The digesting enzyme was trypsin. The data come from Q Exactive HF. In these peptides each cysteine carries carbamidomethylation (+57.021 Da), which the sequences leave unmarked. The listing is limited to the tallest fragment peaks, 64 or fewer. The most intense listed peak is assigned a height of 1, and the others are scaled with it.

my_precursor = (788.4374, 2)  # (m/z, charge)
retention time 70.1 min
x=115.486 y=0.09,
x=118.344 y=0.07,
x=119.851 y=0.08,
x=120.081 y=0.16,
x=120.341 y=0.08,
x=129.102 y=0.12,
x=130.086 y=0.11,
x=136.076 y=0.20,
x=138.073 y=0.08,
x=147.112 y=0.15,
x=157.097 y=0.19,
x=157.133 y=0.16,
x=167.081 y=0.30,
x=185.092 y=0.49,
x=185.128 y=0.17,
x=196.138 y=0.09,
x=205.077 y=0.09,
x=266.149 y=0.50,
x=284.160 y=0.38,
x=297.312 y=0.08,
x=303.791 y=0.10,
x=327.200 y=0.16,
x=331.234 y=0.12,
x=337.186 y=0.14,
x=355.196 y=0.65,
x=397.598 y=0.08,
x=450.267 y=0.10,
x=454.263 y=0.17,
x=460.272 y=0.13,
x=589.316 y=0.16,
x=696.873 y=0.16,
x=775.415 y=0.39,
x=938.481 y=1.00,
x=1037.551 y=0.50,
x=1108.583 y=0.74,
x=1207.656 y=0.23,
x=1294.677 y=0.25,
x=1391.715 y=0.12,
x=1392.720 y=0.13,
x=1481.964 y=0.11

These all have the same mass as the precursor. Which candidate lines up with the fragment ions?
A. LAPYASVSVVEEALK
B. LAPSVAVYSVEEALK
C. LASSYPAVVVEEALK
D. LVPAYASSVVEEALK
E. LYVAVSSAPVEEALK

Answer: B
How many b and y ions match? 7 for A, 12 for B, 6 for C, 4 for D and 4 for E.

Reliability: 0.99
Ion assignments: y1-H2O = 129.10 | y1-NH3 = 130.09 | imm(Y) = 136.08 | y1 = 147.11 | internal PS-CO = 157.10 | a2 = 157.13 | internal PS-H2O = 167.08 | internal PS = 185.09 | b2 = 185.13 | internal PSV-H2O = 266.15 | internal PSV = 284.16 | y3 = 331.23 | internal APSV = 355.20 | b5-H2O = 450.27 | internal PSVAV = 454.26 | y4 = 460.27 | y5 = 589.32 | y7 = 775.42 | y8 = 938.48 | y9 = 1037.55 | y10 = 1108.58 | y11 = 1207.66 | y12 = 1294.68 | y13 = 1391.72 | y13 isotope = 1392.72